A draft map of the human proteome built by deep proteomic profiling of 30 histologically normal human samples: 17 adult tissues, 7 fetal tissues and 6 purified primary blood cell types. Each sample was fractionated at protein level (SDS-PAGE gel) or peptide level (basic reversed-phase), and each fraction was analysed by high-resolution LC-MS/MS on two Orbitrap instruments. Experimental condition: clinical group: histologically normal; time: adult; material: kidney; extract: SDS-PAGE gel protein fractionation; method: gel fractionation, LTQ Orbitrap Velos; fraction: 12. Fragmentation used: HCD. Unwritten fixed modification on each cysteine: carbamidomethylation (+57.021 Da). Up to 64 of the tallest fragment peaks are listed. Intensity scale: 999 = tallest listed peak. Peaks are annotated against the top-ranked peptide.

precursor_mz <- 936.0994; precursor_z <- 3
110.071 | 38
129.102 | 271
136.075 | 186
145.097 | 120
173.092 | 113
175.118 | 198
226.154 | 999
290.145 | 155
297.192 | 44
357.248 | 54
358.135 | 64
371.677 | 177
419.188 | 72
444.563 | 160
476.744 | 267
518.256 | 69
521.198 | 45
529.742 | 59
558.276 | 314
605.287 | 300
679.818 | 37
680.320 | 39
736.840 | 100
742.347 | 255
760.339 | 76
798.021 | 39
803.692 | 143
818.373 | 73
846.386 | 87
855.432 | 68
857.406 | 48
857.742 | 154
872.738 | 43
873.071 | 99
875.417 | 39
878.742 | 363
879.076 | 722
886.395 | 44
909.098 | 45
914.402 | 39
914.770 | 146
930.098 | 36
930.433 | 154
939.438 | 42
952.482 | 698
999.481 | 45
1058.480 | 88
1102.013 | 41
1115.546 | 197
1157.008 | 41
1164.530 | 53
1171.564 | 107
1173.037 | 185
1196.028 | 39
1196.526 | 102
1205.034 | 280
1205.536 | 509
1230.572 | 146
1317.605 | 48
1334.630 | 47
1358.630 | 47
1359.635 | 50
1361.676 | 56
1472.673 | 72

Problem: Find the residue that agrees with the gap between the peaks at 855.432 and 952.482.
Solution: The separation is 97.050, consistent with proline (P) at residue mass 97.053.

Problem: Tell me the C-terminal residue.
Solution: R = arginine.

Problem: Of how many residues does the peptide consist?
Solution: Residues: 24.

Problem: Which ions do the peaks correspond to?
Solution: y1 175.118, y2 290.145, y3 419.188, y4 518.256, y5 605.287, y6 742.347, y6 2+ 371.677, y7 855.432, y8 952.482, y8 2+ 476.744, y9 1115.546, y9 2+ 558.276, y10 1230.572, y11 1358.630, y11 2+ 679.818, y12 1472.673, y12 2+ 736.840, y13 2+ 818.373, y15 2+ 939.438, y20 2+ 1205.034, y22 2+ 1317.605, y22 3+ 878.742, b2 173.092, b10 1058.480, b10 2+ 529.742, b11 1171.564, b12 1334.630, b15 2+ 846.386, y20-CH4SO 2+ 1173.037, y20-H2O 2+ 1196.028, y20-NH3 2+ 1196.526, a2 145.097, p-CH4SO 3+ 914.770, p-H2O 3+ 930.098, p-NH3 3+ 930.433, PK internal 226.154, APK internal 297.192, NQD internal 358.135, YNQD internal 521.198, imm H 110.071, imm Y 136.075, y11 2+ iso1 680.320, y22 3+ iso1 879.076, y20 2+ iso1 1205.536, y11 iso1 1359.635

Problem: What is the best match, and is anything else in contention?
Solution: TAPKPTM[+15.9949]ADELYNQDYPIHSVEDR (confidence 99%)